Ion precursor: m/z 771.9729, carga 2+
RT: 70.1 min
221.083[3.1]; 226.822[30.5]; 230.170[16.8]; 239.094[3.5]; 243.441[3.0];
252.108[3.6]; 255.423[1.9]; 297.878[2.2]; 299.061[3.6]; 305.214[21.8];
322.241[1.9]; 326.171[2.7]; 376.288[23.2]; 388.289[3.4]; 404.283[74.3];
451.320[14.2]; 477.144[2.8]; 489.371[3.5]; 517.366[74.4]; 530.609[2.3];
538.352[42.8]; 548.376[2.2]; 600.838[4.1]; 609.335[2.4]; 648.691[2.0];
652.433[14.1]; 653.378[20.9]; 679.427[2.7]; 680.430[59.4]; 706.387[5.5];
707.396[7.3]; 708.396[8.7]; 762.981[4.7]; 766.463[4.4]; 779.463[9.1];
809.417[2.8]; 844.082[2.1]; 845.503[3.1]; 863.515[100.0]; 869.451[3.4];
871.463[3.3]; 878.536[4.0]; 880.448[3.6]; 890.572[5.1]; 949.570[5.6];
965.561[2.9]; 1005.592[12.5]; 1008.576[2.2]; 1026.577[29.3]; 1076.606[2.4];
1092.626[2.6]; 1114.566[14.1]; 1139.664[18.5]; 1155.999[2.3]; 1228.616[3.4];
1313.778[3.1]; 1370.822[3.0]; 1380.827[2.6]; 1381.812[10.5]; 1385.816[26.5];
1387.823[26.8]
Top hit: (+304.21)-VLYPIN(+0.98)SK(+304.21), probability 99%
PTMs: a TMTpro tag on the N-terminus, deamidation on N6 and a TMTpro tag on K8
Molecular formula: C60[13C]14H121N11[15N]4O19
Calculated monoisotopic mass: 1541.9314 Da
Precursor mass error: -0.1 ppm
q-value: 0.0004
Measured neutral mass: 1541.931 Da
Fragment ions: 451.320 y1, 538.352 y2, 653.378 y3, 766.463 y4, 863.515 y5, 1026.577 y6, 1139.664 y7, 404.283 b1, 517.366 b2, 680.430 b3, 890.572 b5, 1005.592 b6, 1092.626 b7, 845.503 y5-H2O, 1008.576 y6-H2O, 376.288 a1, 489.371 a2, 652.433 a3, 326.171 PIN(+0.98) internal, 305.214 cleaved tag

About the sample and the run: Digested with trypsin. Spectra were acquired on Orbitrap Fusion Lumos.